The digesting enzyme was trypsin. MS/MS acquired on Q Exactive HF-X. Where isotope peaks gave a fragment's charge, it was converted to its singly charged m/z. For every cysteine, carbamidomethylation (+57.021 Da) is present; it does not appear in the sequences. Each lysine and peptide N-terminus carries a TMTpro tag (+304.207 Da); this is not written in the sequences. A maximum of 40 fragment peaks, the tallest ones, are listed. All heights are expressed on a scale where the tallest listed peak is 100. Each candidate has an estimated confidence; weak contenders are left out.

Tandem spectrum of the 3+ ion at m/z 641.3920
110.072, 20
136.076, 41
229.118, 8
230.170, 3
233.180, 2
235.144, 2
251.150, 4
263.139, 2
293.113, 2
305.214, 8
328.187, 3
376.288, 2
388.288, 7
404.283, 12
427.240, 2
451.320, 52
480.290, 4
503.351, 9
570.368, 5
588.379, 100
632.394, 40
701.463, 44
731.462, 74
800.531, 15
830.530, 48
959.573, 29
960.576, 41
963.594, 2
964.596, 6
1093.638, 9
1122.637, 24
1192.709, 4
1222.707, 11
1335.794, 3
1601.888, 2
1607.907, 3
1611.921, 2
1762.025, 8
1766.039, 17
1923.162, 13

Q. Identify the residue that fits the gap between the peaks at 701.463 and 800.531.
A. The interval measures 99.068 and matches valine (V), residue mass 99.068.

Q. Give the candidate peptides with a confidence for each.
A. VVEVVEYVLHK (0.99)

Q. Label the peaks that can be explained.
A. y_1 at 451.320; y_2 at 588.379; y_3 at 701.463; y_4 at 800.531; y_5 at 963.594; b_1 at 404.283; b_2 at 503.351; b_3 at 632.394; b_4 at 731.462; b_5 at 830.530; b_6 at 959.573; b_7 at 1122.637; y_2-H2O at 570.368; a_1 at 376.288; internal VE at 229.118; internal YV-CO at 235.144; internal LH at 251.150; internal YV at 263.139; internal EY at 293.113; internal VEV at 328.187; immonium H at 110.072; immonium Y at 136.076; tag ion at 305.214

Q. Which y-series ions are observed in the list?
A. y1, y2, y3, y4 and y5.

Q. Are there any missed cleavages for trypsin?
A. No site was missed.